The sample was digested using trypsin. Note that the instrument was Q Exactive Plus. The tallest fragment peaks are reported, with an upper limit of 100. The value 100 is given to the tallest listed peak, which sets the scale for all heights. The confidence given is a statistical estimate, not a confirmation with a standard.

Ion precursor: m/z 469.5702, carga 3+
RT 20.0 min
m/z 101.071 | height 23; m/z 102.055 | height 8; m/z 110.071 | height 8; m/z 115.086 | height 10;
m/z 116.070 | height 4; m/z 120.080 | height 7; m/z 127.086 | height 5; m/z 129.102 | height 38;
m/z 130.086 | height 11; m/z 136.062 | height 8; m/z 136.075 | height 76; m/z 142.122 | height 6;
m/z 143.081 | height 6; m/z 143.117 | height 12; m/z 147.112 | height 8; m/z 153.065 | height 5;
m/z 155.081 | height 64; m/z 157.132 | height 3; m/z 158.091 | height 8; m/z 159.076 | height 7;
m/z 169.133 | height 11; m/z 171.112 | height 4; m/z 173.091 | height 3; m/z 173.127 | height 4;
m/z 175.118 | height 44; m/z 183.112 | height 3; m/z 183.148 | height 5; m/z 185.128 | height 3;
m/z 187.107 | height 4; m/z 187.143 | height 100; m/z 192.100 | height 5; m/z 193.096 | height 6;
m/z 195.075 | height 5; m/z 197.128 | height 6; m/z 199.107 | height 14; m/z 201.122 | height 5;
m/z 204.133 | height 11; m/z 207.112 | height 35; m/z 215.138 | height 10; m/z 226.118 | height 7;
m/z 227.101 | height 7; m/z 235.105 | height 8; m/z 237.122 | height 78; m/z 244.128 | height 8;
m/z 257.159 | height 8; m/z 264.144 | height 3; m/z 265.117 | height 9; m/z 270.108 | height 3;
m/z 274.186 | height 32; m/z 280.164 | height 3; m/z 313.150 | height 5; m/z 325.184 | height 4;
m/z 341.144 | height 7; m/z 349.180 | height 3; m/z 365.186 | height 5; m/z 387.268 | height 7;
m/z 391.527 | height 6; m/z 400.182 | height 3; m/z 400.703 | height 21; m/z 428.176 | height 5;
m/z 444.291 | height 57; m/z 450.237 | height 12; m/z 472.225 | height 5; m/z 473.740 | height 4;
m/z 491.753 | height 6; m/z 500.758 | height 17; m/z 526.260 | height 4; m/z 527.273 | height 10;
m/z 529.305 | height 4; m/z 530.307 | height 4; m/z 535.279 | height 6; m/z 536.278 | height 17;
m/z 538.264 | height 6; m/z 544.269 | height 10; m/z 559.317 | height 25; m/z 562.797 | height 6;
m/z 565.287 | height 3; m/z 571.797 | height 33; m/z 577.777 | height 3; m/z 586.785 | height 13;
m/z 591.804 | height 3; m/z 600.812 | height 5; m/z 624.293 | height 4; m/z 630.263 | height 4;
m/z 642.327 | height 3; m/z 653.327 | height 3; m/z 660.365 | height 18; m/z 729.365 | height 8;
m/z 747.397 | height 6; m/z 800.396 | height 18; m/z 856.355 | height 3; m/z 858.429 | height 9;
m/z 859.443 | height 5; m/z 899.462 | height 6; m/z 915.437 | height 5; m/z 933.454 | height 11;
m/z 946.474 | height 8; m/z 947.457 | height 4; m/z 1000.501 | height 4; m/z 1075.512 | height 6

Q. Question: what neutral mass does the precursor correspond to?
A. From (m/z − 1.00728) × 3 we get 1405.689 Da.

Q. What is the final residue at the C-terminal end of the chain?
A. The residue is arginine (R).

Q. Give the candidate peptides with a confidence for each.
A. TYAATVAH[Carbamidomethyl]SVSSR [fairly confident]

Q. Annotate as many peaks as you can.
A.
- a2, 237.122
- imm(Y), 136.075
- y1, 175.118
- y11^2, 571.797
- y7^2, 400.703
- y7, 800.396
- y9^2, 500.758
- y10^2, 536.278
- y8^2, 450.237
- y10-H2O^2, 527.273
- b2, 265.117
- internal-AAT, 244.128
- imm(H), 110.071
- y6, 729.365
- y1-NH3, 158.091
- internal-AAT-H2O, 226.118
- y9-H2O^2, 491.753
- y5, 535.279
- y8, 899.462
- y11-H2O^2, 562.797
- y6^2, 365.186
- y9, 1000.501
- y12^2, 653.327
- y3, 349.180

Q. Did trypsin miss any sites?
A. Missed sites: 0.

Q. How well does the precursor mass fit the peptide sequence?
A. The mass error is -4.4 ppm, as the calculated m/z is 469.5723.

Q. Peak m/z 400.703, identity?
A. The m/z 400.703 peak is y7^2, meaning the last 7 residues (AHSVSSR), charge 2+.

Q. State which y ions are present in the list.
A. y1, y3, y5, y6, y7, y8, y9, y10, y11 and y12.